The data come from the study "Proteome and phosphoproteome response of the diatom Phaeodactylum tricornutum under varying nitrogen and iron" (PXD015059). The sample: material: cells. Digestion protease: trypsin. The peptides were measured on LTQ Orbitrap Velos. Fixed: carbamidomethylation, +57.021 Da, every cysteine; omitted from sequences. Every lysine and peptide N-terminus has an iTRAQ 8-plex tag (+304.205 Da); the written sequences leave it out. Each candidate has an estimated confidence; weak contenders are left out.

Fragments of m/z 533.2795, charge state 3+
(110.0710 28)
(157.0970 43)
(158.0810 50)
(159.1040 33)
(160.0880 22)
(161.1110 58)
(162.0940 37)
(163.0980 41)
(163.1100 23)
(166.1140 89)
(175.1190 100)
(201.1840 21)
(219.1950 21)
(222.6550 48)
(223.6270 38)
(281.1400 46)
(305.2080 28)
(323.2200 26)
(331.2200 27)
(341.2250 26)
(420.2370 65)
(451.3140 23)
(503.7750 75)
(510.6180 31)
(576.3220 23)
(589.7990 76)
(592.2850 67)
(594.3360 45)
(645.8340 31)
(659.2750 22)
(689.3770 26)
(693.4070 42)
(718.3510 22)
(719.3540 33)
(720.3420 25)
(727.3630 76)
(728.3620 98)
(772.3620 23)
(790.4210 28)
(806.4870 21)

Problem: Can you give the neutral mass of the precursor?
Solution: 1596.817 Da, where the mass equals 3 times (m/z − 1.00728).

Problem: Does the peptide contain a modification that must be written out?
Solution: No reportable modification.

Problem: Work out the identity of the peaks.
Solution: y1 (175.1190) | y3^2 (222.6550) | y8^2 (503.7750) | y10^2 (589.7990) | b1 (420.2370) | b3 (592.2850) | b4 (720.3420) | y5-NH3 (689.3770) | y6-NH3 (790.4210)

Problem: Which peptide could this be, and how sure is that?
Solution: DGDQATFDRLR
Reliability: 99%
Alternatives: none

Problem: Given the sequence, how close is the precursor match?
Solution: From the calculated m/z, 533.2794, an error of +0.2 ppm follows.

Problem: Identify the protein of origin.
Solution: Protein fucoxanthin chlorophyll a/c protein (PTTT1_LOCUS50574, A0A8J9X892), residues 55 to 65.